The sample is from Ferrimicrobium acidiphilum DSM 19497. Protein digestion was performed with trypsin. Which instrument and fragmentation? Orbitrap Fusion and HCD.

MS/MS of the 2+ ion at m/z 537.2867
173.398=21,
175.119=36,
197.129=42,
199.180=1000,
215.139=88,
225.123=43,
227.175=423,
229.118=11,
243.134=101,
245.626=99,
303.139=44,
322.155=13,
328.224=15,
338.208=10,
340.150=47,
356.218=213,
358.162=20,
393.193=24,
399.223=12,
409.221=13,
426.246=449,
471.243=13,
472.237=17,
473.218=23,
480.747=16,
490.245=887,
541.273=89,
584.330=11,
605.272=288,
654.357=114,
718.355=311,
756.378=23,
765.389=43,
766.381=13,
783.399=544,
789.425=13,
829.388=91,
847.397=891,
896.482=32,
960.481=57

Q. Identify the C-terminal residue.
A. Arginine [R].

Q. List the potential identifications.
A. LIEIDPAM(+15.99)R, firm

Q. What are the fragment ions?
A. 175.12 (y1); 199.18 (a2); 215.14 (internal IE-28); 225.12 (internal IE-18); 227.18 (b2); 229.12 (internal ID); 243.13 (internal IE); 245.63 (y4^2); 303.14 (y5^2); 322.16 (y2); 328.22 (a3); 338.21 (b3-18); 340.15 (internal EID-18); 356.22 (b3); 358.16 (internal EID); 393.19 (y3); 426.25 (y4-64); 471.24 (internal IEID); 472.24 (y4-18); 473.22 (y4-17); 480.75 (y8^2); 490.25 (y4); 541.27 (y5-64); 584.33 (b5); 605.27 (y5); 654.36 (y6-64); 718.36 (y6); 783.40 (y7-64); 829.39 (y7-18); 847.40 (y7); 896.48 (y8-64); 960.48 (y8)